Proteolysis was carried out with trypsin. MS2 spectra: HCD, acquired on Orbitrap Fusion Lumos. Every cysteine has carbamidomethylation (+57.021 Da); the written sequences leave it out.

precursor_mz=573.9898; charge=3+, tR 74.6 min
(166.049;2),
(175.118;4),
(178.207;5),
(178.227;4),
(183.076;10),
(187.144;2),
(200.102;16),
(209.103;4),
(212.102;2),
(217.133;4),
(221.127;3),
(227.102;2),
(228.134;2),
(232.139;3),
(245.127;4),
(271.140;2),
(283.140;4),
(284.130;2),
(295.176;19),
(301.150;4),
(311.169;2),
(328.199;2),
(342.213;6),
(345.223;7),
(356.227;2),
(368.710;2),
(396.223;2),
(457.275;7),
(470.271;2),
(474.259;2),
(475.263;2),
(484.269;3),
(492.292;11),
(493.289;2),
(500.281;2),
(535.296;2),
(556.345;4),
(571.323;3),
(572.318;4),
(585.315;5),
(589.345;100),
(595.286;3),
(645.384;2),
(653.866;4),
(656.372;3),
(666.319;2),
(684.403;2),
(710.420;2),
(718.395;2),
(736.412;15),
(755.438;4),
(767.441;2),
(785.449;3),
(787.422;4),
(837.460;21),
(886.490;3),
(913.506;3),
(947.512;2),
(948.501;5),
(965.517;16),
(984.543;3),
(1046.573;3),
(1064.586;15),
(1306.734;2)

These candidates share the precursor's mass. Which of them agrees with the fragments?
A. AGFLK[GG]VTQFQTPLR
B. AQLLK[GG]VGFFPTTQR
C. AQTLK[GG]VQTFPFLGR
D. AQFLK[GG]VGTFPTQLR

Option C: AQTLK[GG]VQTFPFLGR.

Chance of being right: 0.99
Interpreted peaks: 175.118 y1+ | 232.139 y2+ | 345.223 y3+ | 492.292 y4+ | 589.345 y5+ | 295.176 y5++ | 736.412 y6+ | 368.710 y6++ | 837.460 y7+ | 965.517 y8+ | 1064.586 y9+ | 1306.734 y10+ | 653.866 y10++ | 200.102 b2+ | 301.150 b3+ | 656.372 b5+ | 755.438 b6+ | 984.543 b8+ | 328.199 y3-NH3+ | 475.263 y4-NH3+ | 572.318 y5-NH3+ | 947.512 y8-H2O+ | 474.259 y8-H2O++ | 1046.573 y9-H2O+ | 183.076 b2-NH3+ | 283.140 b3-H2O+ | 396.223 b4-H2O+ | 217.133 FP-CO internal | 228.134 VQ internal | 245.127 FP internal | 342.213 K[GG]V internal | 356.227 LK[GG] internal | 457.275 TLK[GG] internal | 470.271 K[GG]VQ internal | 556.345 TLK[GG]V internal | 571.323 K[GG]VQT internal